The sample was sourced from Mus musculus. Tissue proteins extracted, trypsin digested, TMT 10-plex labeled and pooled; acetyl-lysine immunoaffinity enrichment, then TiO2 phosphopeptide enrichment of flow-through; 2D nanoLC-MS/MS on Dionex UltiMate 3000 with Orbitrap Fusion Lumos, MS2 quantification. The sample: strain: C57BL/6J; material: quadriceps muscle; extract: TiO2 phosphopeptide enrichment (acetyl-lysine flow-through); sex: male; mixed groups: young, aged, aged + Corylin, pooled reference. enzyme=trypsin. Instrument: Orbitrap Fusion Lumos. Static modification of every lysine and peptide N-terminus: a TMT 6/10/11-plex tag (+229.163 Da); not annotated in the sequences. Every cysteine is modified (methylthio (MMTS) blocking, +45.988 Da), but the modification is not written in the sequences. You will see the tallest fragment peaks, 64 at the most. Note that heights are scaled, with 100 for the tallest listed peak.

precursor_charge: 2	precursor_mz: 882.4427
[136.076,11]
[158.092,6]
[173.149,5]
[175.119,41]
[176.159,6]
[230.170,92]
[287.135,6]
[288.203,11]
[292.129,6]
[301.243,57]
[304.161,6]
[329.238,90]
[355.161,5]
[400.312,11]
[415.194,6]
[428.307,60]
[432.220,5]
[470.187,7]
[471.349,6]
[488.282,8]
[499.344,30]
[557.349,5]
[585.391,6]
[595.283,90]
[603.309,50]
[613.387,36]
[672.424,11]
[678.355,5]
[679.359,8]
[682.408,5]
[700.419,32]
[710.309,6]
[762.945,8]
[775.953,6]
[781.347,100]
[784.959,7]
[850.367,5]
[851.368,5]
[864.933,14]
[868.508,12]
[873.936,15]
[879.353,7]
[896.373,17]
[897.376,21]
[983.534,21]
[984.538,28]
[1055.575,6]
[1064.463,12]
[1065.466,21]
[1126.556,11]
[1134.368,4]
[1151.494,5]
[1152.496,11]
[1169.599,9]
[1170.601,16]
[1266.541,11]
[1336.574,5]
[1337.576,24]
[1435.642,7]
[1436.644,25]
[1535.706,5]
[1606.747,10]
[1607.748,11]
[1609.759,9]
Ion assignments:
  175.119 y1
  304.161 y2
  432.220 y3
  595.283 y4
  710.309 y5
  781.347 y6
  896.373 y7
  1064.463 y9
  1151.494 y10
  1336.574 y12
  1435.642 y13
  329.238 b1
  428.307 b2
  499.344 b3
  613.387 b4
  700.419 b5
  868.508 b7
  983.534 b8
  1169.599 b10
  158.092 y1-NH3
  287.135 y2-NH3
  415.194 y3-NH3
  879.353 y7-NH3
  682.408 b5-H2O
  301.243 a1
  400.312 a2
  471.349 a3
  585.391 a4
  672.424 a5
  292.129 internal-YQ
  355.161 internal-PAN(+0.98)A
  470.187 internal-PAN(+0.98)AD
  136.076 imm Y
  230.170 cleaved tag
Ranking:
1. VVANSPAN(+0.98)ADYQER (99%)
PTMs: deamidation on N8
Monoisotopic mass: 1762.8689 Da
Share of listed intensity explained: 69%
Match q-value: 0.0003
Measured neutral mass: 1762.871 Da
Residues the ladder does not order: P6-A7